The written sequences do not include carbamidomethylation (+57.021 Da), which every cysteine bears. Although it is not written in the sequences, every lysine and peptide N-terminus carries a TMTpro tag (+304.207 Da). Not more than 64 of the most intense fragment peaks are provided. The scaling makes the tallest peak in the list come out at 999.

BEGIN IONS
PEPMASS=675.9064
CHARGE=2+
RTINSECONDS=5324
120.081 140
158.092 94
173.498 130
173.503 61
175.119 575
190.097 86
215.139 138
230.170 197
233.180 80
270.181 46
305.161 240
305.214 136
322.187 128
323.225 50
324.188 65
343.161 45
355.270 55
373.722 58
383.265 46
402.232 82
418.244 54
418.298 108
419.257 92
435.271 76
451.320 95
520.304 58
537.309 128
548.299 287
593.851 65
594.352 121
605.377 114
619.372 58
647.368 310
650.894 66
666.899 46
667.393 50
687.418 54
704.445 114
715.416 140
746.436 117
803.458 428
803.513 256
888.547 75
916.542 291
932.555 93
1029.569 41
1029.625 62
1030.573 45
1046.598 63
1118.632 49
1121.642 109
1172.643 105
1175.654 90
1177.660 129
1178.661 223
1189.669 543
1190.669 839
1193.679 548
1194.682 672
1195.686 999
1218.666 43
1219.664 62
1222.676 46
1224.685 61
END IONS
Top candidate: NEVVGLIFR
Confidence: 99%
Chemical formula: C56[13C]7H104N14[15N]2O16 | Backbone bonds with an ion: 8 of 8 | Taxon: Rattus norvegicus | Neutral mass: 1349.798 Da | Order not shown by the fragments: none
Marked peaks:
y1: 175.119
y2: 322.187
y3: 435.271
y5: 605.377
y6: 704.445
y7: 803.513
y8: 932.555
b1: 419.257
b2: 548.299
b3: 647.368
b4: 746.436
b5: 803.458
b6: 916.542
b7: 1029.625
y1-NH3: 158.092
y2-NH3: 305.161
y3-NH3: 418.244
y6-NH3: 687.418
a2: 520.304
a3: 619.372
a6: 888.547
parent-H2O++: 666.899
parent-NH3++: 667.393
internal VGL: 270.181
internal VGLI: 383.265
F immonium: 120.081
intact tag: 305.214

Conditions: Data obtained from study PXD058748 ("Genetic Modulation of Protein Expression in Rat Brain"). The sample is from Rattus norvegicus. The sample: material: whole brain. Proteolysis was carried out with trypsin. Fragmentation was carried out by HCD, with Orbitrap Fusion as the instrument.